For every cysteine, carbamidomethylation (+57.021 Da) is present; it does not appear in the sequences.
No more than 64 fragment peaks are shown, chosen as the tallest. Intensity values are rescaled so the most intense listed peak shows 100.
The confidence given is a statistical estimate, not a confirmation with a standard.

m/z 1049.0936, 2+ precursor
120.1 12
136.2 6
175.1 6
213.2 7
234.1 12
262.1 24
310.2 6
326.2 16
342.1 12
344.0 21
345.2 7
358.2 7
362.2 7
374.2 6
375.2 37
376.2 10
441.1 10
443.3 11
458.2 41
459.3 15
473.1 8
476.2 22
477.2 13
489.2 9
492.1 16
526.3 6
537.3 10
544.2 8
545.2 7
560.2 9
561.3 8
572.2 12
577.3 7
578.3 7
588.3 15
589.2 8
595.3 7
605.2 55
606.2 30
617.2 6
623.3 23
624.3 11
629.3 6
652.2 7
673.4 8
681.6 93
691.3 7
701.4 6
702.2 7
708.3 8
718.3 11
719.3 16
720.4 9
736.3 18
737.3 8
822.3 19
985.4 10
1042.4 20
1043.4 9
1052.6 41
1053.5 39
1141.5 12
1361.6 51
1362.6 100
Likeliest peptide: NFLTFIPPDPALILEQLR (prob. 0.90)
Modifications: none
Theoretical neutral mass: 2096.1670 Da
Precursor mass error: +2.7 ppm
Cleavages seen: 8 of 17
Organism: Salmonella phage
Measured neutral mass: 2096.173 Da
Peak identities:
m/z 175.1: y1
m/z 545.2: y4
m/z 1052.6: y9
m/z 1361.6: y12
m/z 681.6: y12++
m/z 262.1: b2
m/z 375.2: b3
m/z 476.2: b4
m/z 623.3: b5
m/z 736.3: b6
m/z 358.2: b3-NH3
m/z 458.2: b4-H2O
m/z 605.2: b5-H2O
m/z 718.3: b6-H2O
m/z 719.3: b6-NH3
m/z 234.1: a2
m/z 595.3: a5
m/z 708.3: a6
m/z 120.1: immonium F
m/z 376.2: b3 isotope
m/z 459.3: b4-H2O isotope
m/z 624.3: b5 isotope
m/z 720.4: b6-NH3 isotope
m/z 737.3: b6 isotope

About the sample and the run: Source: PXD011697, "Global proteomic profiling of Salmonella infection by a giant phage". Derived from Salmonella phage SPN3US. The sample: material: cells; medium: M9CA medium with glucose. Digestion: trypsin. These spectra were measured on Orbitrap Fusion Lumos. MS2 resolution: low (0.5 m/z tolerance).